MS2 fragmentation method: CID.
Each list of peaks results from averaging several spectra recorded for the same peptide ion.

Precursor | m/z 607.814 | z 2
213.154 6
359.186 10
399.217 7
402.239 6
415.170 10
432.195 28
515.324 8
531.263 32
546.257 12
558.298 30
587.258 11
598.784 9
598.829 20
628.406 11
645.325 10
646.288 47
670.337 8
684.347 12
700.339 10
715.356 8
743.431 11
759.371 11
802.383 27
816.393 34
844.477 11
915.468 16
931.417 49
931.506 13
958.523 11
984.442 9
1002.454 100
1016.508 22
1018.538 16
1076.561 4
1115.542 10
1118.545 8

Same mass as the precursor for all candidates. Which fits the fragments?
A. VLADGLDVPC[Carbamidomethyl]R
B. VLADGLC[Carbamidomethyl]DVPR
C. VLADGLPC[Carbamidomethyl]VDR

A
In terms of matched b and y ions, the counts are 11 for A, 9 for B and 9 for C.

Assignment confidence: 99%
Identified fragments: {"b2": 213.154, "b4": 399.217, "y3-NH3": 415.170, "y3": 432.195, "y4": 531.263, "y5": 646.288, "b7": 684.347, "y6": 759.371, "y7": 816.393, "y8": 931.417, "y9-H2O": 984.442, "y9": 1002.454, "y10": 1115.542}